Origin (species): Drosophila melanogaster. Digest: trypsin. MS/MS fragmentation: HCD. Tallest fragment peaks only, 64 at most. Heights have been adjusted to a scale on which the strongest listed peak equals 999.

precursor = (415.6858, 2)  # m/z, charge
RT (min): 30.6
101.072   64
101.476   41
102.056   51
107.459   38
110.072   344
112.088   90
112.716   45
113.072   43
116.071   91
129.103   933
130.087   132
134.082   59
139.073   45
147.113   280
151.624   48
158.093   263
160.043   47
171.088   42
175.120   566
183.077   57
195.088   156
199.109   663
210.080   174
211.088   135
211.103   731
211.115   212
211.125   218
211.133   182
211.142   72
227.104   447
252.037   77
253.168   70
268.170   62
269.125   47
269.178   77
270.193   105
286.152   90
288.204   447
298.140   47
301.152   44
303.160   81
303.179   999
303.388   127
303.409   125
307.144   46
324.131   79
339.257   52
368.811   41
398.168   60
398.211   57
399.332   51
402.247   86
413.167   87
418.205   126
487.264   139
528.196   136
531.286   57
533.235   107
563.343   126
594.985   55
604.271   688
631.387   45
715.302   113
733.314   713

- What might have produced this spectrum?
  PEADDQR
Certainty: very strong

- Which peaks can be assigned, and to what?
  101.072 immonium Q, 102.056 immonium E, 112.088 immonium R-NH3, 158.093 y1-NH3, 175.120 y1, 199.109 a2, 227.104 b2, 286.152 y2-NH3, 298.140 b3, 303.179 y2, 413.167 b4, 418.205 y3, 528.196 b5, 533.235 y4, 604.271 y5, 715.302 y6-H2O, 733.314 y6

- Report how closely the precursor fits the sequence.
  Error +0.5 ppm vs. calculated m/z 415.6856.

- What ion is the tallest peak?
  m/z 303.179: y2, the last 2 residues (QR), charge 1+.

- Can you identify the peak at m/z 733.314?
  mz=733.314; ion=y6; description=the last 6 residues (EADDQR), charge 1+

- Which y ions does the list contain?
  y1, y2, y3, y4, y5 and y6.